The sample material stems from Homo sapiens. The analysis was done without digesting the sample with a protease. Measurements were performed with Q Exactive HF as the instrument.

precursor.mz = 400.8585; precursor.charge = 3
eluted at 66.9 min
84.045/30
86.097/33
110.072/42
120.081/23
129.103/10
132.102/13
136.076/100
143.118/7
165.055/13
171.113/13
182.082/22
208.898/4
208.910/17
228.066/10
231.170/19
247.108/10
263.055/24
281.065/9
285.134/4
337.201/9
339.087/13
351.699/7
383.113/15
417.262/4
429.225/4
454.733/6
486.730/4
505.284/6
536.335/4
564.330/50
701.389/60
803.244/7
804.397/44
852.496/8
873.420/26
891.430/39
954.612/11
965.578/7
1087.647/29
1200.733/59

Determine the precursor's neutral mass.
With 1.00728 as the proton mass, (m/z − 1.00728) × 3 = 1199.554 Da.

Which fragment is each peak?
182.08 (y1 +Y), 417.26 (b3 +RLF), 564.33 (b4 +F), 701.39 (b5 +H), 804.40 (b6 +C), 891.43 (b7 +S), 873.42 (b7-H2O), 536.34 (a4), 285.13 (FH internal), 84.05 (imm(Q-NH3)), 86.10 (imm(L/I)), 110.07 (imm(H)), 120.08 (imm(F)), 136.08 (imm(Y))

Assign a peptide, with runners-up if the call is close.
RLFFHCSQY
Match confidence: 0.99
Lower-ranked matches: none

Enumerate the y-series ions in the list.
y1.

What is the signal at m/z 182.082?
m/z: 182.082 | Ion: y1 | Description: the last residue (Y), charge 1+

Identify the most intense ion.
It is imm(Y) at m/z 136.076: the immonium ion of tyrosine.